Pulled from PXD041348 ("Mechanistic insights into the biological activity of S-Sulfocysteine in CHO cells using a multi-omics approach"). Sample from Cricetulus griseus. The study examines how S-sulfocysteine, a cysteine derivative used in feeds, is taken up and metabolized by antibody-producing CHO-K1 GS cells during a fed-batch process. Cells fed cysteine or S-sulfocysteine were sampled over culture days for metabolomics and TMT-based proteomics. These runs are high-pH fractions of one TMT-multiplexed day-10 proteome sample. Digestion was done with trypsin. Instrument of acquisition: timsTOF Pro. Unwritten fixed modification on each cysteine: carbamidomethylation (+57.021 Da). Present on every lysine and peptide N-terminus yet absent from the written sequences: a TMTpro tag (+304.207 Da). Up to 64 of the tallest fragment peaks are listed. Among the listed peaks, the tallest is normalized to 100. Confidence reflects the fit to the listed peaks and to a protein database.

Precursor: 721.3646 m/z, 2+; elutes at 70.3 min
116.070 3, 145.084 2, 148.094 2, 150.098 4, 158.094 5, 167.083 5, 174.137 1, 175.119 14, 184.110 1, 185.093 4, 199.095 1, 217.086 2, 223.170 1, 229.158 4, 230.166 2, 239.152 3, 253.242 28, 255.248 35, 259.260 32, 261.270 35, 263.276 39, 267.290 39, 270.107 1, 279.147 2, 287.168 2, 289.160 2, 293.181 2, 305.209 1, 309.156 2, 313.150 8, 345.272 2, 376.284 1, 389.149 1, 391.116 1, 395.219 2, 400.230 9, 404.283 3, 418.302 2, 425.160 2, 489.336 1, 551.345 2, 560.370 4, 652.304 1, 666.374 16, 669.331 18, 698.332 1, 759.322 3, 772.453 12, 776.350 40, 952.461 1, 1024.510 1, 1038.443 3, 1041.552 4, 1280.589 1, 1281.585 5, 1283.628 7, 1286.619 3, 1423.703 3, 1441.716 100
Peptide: VFDPSSSENR (99%)
Mods: only the fixed ones
Molecular formula: C55[13C]7H97N15[15N]2O22
Calculated mass: 1440.7170 Da
Error: -1.6 ppm
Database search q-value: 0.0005
Ions assigned: 158.094: y1-NH3, 175.119: y1, 289.160: y2, 376.284: a1, 404.283: b1, 551.345: b2, 666.374: b3, 759.322: y7-NH3, 776.350: y7, 1024.510: b7, 1038.443: y9, 1441.716: p
Probable second peptide in the scan: LAAPDPGDPQR [z=2] - 400.230: y3, 489.336: b2, 560.370: b3, 669.331: y6, 772.453: b5, 1041.552: b8